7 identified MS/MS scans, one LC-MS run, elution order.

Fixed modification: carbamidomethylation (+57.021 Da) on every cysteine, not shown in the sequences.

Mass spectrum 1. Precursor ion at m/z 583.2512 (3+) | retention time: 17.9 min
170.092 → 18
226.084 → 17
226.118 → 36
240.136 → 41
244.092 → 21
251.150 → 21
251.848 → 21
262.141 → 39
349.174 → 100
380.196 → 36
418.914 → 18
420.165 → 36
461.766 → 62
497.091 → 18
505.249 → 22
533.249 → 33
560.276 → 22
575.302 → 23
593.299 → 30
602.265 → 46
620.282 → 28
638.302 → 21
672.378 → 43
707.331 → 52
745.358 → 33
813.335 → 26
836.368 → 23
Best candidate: EGNHISCNENMISDK
Confidence: very likely
Molecular formula: C68H110N22O28S2; Backbone bonds with an ion: 6 of 14; Neutral mass: 1746.732 Da
Identified fragments:
170.092 → 18 <none>
226.084 → 17 <internal NE-H2O>
226.118 → 36 <none>
240.136 → 41 <none>
244.092 → 21 <internal NE>
251.150 → 21 <internal HI>
251.848 → 21 <none>
262.141 → 39 <y2+>
349.174 → 100 <y3+>
380.196 → 36 <none>
418.914 → 18 <none>
420.165 → 36 <b4-H2O+>
461.766 → 62 <none>
497.091 → 18 <none>
505.249 → 22 <none>
533.249 → 33 <b5-H2O+>
560.276 → 22 <none>
575.302 → 23 <none>
593.299 → 30 <y5+>
602.265 → 46 <none>
620.282 → 28 <b6-H2O+>
638.302 → 21 <b6+>
672.378 → 43 <none>
707.331 → 52 <y6+>
745.358 → 33 <none>
813.335 → 26 <none>
836.368 → 23 <y7+>

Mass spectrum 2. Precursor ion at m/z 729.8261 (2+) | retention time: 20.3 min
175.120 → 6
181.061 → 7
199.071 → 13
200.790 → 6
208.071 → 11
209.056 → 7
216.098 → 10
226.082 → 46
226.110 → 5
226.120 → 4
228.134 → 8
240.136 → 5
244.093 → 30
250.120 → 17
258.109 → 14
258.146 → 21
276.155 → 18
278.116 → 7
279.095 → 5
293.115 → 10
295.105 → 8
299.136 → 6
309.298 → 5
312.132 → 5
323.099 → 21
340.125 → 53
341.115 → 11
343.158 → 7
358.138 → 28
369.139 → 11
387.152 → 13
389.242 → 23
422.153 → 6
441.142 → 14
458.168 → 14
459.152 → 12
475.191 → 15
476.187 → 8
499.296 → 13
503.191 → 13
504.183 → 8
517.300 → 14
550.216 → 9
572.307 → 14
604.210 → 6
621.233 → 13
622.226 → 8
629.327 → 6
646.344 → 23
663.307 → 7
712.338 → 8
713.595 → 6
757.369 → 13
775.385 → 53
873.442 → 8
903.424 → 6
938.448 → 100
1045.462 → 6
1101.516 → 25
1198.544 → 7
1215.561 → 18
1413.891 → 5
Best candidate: ENNYYEEQIEK
Confidence: near certain
Molecular formula: C63H91N15O25; Backbone bonds with an ion: 8 of 10; Neutral mass: 1457.638 Da
Identified fragments:
175.120 → 6 <none>
181.061 → 7 <none>
199.071 → 13 <none>
200.790 → 6 <none>
208.071 → 11 <none>
209.056 → 7 <none>
216.098 → 10 <a2+>
226.082 → 46 <b2-H2O+>
226.110 → 5 <none>
226.120 → 4 <none>
228.134 → 8 <none>
240.136 → 5 <none>
244.093 → 30 <b2+>
250.120 → 17 <internal NY-CO>
258.109 → 14 <internal EQ>
258.146 → 21 <y2-H2O+>
276.155 → 18 <y2+>
278.116 → 7 <internal NY>
279.095 → 5 <none>
293.115 → 10 <internal YE>
295.105 → 8 <none>
299.136 → 6 <none>
309.298 → 5 <none>
312.132 → 5 <none>
323.099 → 21 <none>
340.125 → 53 <b3-H2O+>
341.115 → 11 <b3-NH3+>
343.158 → 7 <none>
358.138 → 28 <b3+>
369.139 → 11 <internal EEQ-H2O>
387.152 → 13 <internal EEQ>
389.242 → 23 <y3+>
422.153 → 6 <none>
441.142 → 14 <none>
458.168 → 14 <none>
459.152 → 12 <none>
475.191 → 15 <none>
476.187 → 8 <none>
499.296 → 13 <y4-H2O+>
503.191 → 13 <b4-H2O+>
504.183 → 8 <none>
517.300 → 14 <y4+>
550.216 → 9 <internal YEEQ>
572.307 → 14 <none>
604.210 → 6 <none>
621.233 → 13 <none>
622.226 → 8 <none>
629.327 → 6 <none>
646.344 → 23 <y5+>
663.307 → 7 <none>
712.338 → 8 <none>
713.595 → 6 <none>
757.369 → 13 <y6-H2O+>
775.385 → 53 <y6+>
873.442 → 8 <none>
903.424 → 6 <none>
938.448 → 100 <y7+>
1045.462 → 6 <none>
1101.516 → 25 <y8+>
1198.544 → 7 <y9-NH3+>
1215.561 → 18 <y9+>
1413.891 → 5 <none>

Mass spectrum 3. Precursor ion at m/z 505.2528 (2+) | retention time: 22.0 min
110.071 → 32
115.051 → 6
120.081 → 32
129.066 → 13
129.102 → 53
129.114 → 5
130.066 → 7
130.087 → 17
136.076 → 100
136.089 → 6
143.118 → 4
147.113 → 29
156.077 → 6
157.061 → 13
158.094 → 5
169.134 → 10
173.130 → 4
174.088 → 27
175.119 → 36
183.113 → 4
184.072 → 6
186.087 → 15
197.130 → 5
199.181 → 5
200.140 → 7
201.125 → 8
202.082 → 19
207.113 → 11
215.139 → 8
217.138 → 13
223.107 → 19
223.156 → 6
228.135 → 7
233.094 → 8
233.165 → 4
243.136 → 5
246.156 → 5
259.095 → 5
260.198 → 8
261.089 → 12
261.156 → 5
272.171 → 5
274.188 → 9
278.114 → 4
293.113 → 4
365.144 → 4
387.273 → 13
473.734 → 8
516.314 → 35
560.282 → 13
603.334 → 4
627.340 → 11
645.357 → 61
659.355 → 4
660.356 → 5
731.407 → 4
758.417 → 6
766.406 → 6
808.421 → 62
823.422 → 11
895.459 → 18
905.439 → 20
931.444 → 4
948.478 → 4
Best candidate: NSYEELVR
Confidence: near certain
Molecular formula: C43H68N12O16; Backbone bonds with an ion: 7 of 7; Neutral mass: 1008.491 Da
Identified fragments:
110.071 → 32 <none>
115.051 → 6 <none>
120.081 → 32 <none>
129.066 → 13 <none>
129.102 → 53 <none>
129.114 → 5 <R immonium>
130.066 → 7 <none>
130.087 → 17 <none>
136.076 → 100 <Y immonium>
136.089 → 6 <none>
143.118 → 4 <none>
147.113 → 29 <none>
156.077 → 6 <none>
157.061 → 13 <none>
158.094 → 5 <y1-NH3+>
169.134 → 10 <none>
173.130 → 4 <none>
174.088 → 27 <a2+>
175.119 → 36 <y1+>
183.113 → 4 <none>
184.072 → 6 <b2-H2O+>
186.087 → 15 <none>
197.130 → 5 <none>
199.181 → 5 <none>
200.140 → 7 <none>
201.125 → 8 <none>
202.082 → 19 <b2+>
207.113 → 11 <none>
215.139 → 8 <internal EL-CO>
217.138 → 13 <none>
223.107 → 19 <none>
223.156 → 6 <none>
228.135 → 7 <none>
233.094 → 8 <none>
233.165 → 4 <none>
243.136 → 5 <internal EL>
246.156 → 5 <none>
259.095 → 5 <internal EE>
260.198 → 8 <none>
261.089 → 12 <none>
261.156 → 5 <none>
272.171 → 5 <none>
274.188 → 9 <y2+>
278.114 → 4 <none>
293.113 → 4 <internal YE>
365.144 → 4 <b3+>
387.273 → 13 <y3+>
473.734 → 8 <none>
516.314 → 35 <y4+>
560.282 → 13 <none>
603.334 → 4 <none>
627.340 → 11 <y5-H2O+>
645.357 → 61 <y5+>
659.355 → 4 <none>
660.356 → 5 <none>
731.407 → 4 <none>
758.417 → 6 <none>
766.406 → 6 <none>
808.421 → 62 <y6+>
823.422 → 11 <none>
895.459 → 18 <y7+>
905.439 → 20 <none>
931.444 → 4 <none>
948.478 → 4 <none>

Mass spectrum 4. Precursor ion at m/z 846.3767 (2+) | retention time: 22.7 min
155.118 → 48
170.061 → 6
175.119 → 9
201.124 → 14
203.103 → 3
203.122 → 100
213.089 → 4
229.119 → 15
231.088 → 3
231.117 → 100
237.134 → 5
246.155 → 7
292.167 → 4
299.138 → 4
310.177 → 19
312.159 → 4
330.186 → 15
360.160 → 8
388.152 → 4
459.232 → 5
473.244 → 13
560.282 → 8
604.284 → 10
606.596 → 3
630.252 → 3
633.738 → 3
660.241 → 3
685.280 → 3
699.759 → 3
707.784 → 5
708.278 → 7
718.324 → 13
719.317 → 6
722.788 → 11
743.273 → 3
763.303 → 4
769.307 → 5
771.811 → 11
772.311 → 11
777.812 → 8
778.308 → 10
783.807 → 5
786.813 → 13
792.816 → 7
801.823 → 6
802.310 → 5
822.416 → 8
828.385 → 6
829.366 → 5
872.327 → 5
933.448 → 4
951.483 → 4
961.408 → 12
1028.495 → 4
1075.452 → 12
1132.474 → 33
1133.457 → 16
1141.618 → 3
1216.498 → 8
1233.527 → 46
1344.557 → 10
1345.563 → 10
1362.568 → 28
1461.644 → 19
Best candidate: VMVETGNDQNMYYK
Confidence: near certain
Molecular formula: C72H110N18O25S2; Backbone bonds with an ion: 10 of 13; Neutral mass: 1690.739 Da
Identified fragments:
155.118 → 48 <none>
170.061 → 6 <none>
175.119 → 9 <none>
201.124 → 14 <internal VE-CO>
203.103 → 3 <none>
203.122 → 100 <a2+>
213.089 → 4 <none>
229.119 → 15 <internal VE>
231.088 → 3 <none>
231.117 → 100 <b2+>
237.134 → 5 <none>
246.155 → 7 <none>
292.167 → 4 <y2-H2O+>
299.138 → 4 <none>
310.177 → 19 <y2+>
312.159 → 4 <none>
330.186 → 15 <b3+>
360.160 → 8 <internal MVE>
388.152 → 4 <none>
459.232 → 5 <b4+>
473.244 → 13 <y3+>
560.282 → 8 <b5+>
604.284 → 10 <y4+>
606.596 → 3 <none>
630.252 → 3 <none>
633.738 → 3 <none>
660.241 → 3 <none>
685.280 → 3 <none>
699.759 → 3 <none>
707.784 → 5 <none>
708.278 → 7 <none>
718.324 → 13 <y5+>
719.317 → 6 <none>
722.788 → 11 <none>
743.273 → 3 <none>
763.303 → 4 <none>
769.307 → 5 <none>
771.811 → 11 <none>
772.311 → 11 <none>
777.812 → 8 <none>
778.308 → 10 <none>
783.807 → 5 <none>
786.813 → 13 <none>
792.816 → 7 <none>
801.823 → 6 <none>
802.310 → 5 <none>
822.416 → 8 <none>
828.385 → 6 <none>
829.366 → 5 <y6-NH3+>
872.327 → 5 <none>
933.448 → 4 <none>
951.483 → 4 <none>
961.408 → 12 <y7+>
1028.495 → 4 <none>
1075.452 → 12 <y8+>
1132.474 → 33 <y9+>
1133.457 → 16 <none>
1141.618 → 3 <none>
1216.498 → 8 <y10-NH3+>
1233.527 → 46 <y10+>
1344.557 → 10 <y11-H2O+>
1345.563 → 10 <y11-NH3+>
1362.568 → 28 <y11+>
1461.644 → 19 <y12+>

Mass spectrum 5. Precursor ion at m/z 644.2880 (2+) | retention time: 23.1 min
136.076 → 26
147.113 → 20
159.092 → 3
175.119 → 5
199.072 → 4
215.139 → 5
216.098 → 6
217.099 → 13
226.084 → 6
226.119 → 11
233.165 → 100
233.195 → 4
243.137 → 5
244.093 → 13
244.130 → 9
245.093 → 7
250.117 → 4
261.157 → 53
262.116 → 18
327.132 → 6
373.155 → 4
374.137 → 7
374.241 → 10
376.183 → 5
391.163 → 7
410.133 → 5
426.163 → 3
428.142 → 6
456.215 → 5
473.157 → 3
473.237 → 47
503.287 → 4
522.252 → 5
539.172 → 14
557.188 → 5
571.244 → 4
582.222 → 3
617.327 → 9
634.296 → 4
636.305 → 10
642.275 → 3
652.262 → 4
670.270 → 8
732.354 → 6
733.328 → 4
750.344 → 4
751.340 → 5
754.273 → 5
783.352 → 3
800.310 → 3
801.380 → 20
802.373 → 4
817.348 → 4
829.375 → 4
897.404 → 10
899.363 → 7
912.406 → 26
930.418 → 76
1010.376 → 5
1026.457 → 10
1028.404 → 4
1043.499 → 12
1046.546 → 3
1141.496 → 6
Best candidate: FNEFNYPNDK
Confidence: near certain
Molecular formula: C59H78N14O19; Backbone bonds with an ion: 7 of 9; Neutral mass: 1286.561 Da
Identified fragments:
136.076 → 26 <Y immonium>
147.113 → 20 <y1+>
159.092 → 3 <none>
175.119 → 5 <none>
199.072 → 4 <none>
215.139 → 5 <none>
216.098 → 6 <none>
217.099 → 13 <none>
226.084 → 6 <none>
226.119 → 11 <none>
233.165 → 100 <none>
233.195 → 4 <none>
243.137 → 5 <none>
244.093 → 13 <none>
244.130 → 9 <y2-H2O+>
245.093 → 7 <b2-NH3+>
250.117 → 4 <none>
261.157 → 53 <none>
262.116 → 18 <b2+>
327.132 → 6 <internal PND>
373.155 → 4 <b3-H2O+>
374.137 → 7 <b3-NH3+>
374.241 → 10 <none>
376.183 → 5 <y3+>
391.163 → 7 <b3+>
410.133 → 5 <none>
426.163 → 3 <none>
428.142 → 6 <none>
456.215 → 5 <y4-NH3+>
473.157 → 3 <none>
473.237 → 47 <y4+>
503.287 → 4 <none>
522.252 → 5 <none>
539.172 → 14 <none>
557.188 → 5 <none>
571.244 → 4 <none>
582.222 → 3 <none>
617.327 → 9 <none>
634.296 → 4 <none>
636.305 → 10 <y5+>
642.275 → 3 <none>
652.262 → 4 <b5+>
670.270 → 8 <none>
732.354 → 6 <none>
733.328 → 4 <y6-NH3+>
750.344 → 4 <y6+>
751.340 → 5 <none>
754.273 → 5 <none>
783.352 → 3 <none>
800.310 → 3 <none>
801.380 → 20 <none>
802.373 → 4 <none>
817.348 → 4 <none>
829.375 → 4 <none>
897.404 → 10 <y7+>
899.363 → 7 <none>
912.406 → 26 <b7+>
930.418 → 76 <none>
1010.376 → 5 <none>
1026.457 → 10 <y8+>
1028.404 → 4 <none>
1043.499 → 12 <none>
1046.546 → 3 <none>
1141.496 → 6 <none>

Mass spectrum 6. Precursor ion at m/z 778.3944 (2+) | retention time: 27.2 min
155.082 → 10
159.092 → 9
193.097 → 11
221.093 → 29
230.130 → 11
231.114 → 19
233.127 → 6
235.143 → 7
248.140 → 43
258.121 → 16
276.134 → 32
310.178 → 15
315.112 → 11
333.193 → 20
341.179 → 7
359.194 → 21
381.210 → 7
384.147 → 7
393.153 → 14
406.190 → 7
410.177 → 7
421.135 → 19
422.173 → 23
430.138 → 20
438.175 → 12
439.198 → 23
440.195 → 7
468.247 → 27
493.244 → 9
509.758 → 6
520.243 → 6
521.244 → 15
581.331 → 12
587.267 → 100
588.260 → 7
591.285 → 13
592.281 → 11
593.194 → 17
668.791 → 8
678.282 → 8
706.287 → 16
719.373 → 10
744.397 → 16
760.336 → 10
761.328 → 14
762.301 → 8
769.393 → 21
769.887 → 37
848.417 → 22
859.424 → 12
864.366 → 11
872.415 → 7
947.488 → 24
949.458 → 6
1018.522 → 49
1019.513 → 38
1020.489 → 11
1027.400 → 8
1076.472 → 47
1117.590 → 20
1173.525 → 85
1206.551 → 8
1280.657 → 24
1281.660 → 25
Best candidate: QFYVAVEKEEWK
Confidence: near certain
Molecular formula: C74H106N16O21; Backbone bonds with an ion: 8 of 11; Neutral mass: 1554.774 Da
Identified fragments:
155.082 → 10 <none>
159.092 → 9 <W immonium>
193.097 → 11 <none>
221.093 → 29 <none>
230.130 → 11 <none>
231.114 → 19 <none>
233.127 → 6 <none>
235.143 → 7 <none>
248.140 → 43 <a2+>
258.121 → 16 <b2-H2O+>
276.134 → 32 <b2+>
310.178 → 15 <none>
315.112 → 11 <none>
333.193 → 20 <y2+>
341.179 → 7 <none>
359.194 → 21 <none>
381.210 → 7 <none>
384.147 → 7 <none>
393.153 → 14 <none>
406.190 → 7 <none>
410.177 → 7 <none>
421.135 → 19 <none>
422.173 → 23 <b3-NH3+>
430.138 → 20 <none>
438.175 → 12 <none>
439.198 → 23 <b3+>
440.195 → 7 <none>
468.247 → 27 <none>
493.244 → 9 <none>
509.758 → 6 <none>
520.243 → 6 <none>
521.244 → 15 <b4-NH3+>
581.331 → 12 <none>
587.267 → 100 <none>
588.260 → 7 <none>
591.285 → 13 <y4+>
592.281 → 11 <b5-NH3+>
593.194 → 17 <none>
668.791 → 8 <none>
678.282 → 8 <none>
706.287 → 16 <none>
719.373 → 10 <y5+>
744.397 → 16 <none>
760.336 → 10 <none>
761.328 → 14 <none>
762.301 → 8 <none>
769.393 → 21 <precursor-H2O++>
769.887 → 37 <precursor-NH3++>
848.417 → 22 <y6+>
859.424 → 12 <none>
864.366 → 11 <none>
872.415 → 7 <none>
947.488 → 24 <y7+>
949.458 → 6 <none>
1018.522 → 49 <y8+>
1019.513 → 38 <none>
1020.489 → 11 <none>
1027.400 → 8 <none>
1076.472 → 47 <none>
1117.590 → 20 <y9+>
1173.525 → 85 <none>
1206.551 → 8 <none>
1280.657 → 24 <y10+>
1281.660 → 25 <y10+ iso1>
Probable second peptide in the scan: YGYPGCDYISAYK/2 at m/z 778.84, with b2+ 221.093, y2+ 310.178, y4+ 468.247, y5+ 581.331, y6+ 744.397, y7+ 859.424, y9+ 1076.472, y10+ 1173.525

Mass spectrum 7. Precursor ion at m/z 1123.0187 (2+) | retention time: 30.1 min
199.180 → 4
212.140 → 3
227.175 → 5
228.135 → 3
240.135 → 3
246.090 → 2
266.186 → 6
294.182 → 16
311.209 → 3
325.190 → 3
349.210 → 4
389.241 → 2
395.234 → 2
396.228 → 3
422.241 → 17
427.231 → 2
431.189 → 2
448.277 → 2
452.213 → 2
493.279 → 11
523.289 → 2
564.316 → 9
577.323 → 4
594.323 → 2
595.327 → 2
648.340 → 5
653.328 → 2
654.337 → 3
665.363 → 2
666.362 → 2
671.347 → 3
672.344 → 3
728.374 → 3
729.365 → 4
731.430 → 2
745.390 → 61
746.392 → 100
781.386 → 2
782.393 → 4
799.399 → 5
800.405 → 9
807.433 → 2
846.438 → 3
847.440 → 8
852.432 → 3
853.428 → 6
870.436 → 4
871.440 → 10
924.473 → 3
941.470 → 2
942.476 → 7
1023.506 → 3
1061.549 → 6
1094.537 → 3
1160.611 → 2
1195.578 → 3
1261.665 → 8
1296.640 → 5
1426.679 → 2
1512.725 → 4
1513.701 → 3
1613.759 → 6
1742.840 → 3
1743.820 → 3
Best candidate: GSINMETSETTATDMVEVTTK
Confidence: very likely
Molecular formula: C90H153N23O39S2; Backbone bonds with an ion: 10 of 20; Neutral mass: 2244.023 Da
Identified fragments:
199.180 → 4 <none>
212.140 → 3 <none>
227.175 → 5 <none>
228.135 → 3 <none>
240.135 → 3 <b3-H2O+>
246.090 → 2 <none>
266.186 → 6 <none>
294.182 → 16 <none>
311.209 → 3 <none>
325.190 → 3 <none>
349.210 → 4 <y3+>
389.241 → 2 <none>
395.234 → 2 <none>
396.228 → 3 <none>
422.241 → 17 <none>
427.231 → 2 <none>
431.189 → 2 <none>
448.277 → 2 <y4+>
452.213 → 2 <none>
493.279 → 11 <none>
523.289 → 2 <none>
564.316 → 9 <none>
577.323 → 4 <y5+>
594.323 → 2 <none>
595.327 → 2 <none>
648.340 → 5 <none>
653.328 → 2 <none>
654.337 → 3 <none>
665.363 → 2 <none>
666.362 → 2 <none>
671.347 → 3 <none>
672.344 → 3 <none>
728.374 → 3 <none>
729.365 → 4 <none>
731.430 → 2 <none>
745.390 → 61 <none>
746.392 → 100 <none>
781.386 → 2 <none>
782.393 → 4 <none>
799.399 → 5 <none>
800.405 → 9 <none>
807.433 → 2 <y7+>
846.438 → 3 <none>
847.440 → 8 <none>
852.432 → 3 <none>
853.428 → 6 <none>
870.436 → 4 <none>
871.440 → 10 <none>
924.473 → 3 <none>
941.470 → 2 <none>
942.476 → 7 <none>
1023.506 → 3 <y9+>
1061.549 → 6 <none>
1094.537 → 3 <y10+>
1160.611 → 2 <none>
1195.578 → 3 <y11+>
1261.665 → 8 <none>
1296.640 → 5 <y12+>
1426.679 → 2 <none>
1512.725 → 4 <y14+>
1513.701 → 3 <none>
1613.759 → 6 <y15+>
1742.840 → 3 <none>
1743.820 → 3 <none>
Probable second peptide in the scan: IIVSEDNNVTVTNDGATILEK/2 at m/z 1123.09, with b2+ 227.175, y3+ 389.241, y7+ 731.430, y10+ 1061.549, y12+ 1261.665

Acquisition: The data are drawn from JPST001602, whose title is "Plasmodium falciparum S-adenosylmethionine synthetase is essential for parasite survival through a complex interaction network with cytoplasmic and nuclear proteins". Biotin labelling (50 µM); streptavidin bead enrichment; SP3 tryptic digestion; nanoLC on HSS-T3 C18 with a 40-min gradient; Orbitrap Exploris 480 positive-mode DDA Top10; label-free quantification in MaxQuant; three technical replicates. Recorded for this sample: organism: Plasmodium falciparum; strain: NF54; extract: streptavidin pull-down of biotinylated proteins; method: nanoLC-MS/MS Orbitrap Exploris 480 DDA positive mode. Digestion was done with trypsin. Fragmentation mode: HCD.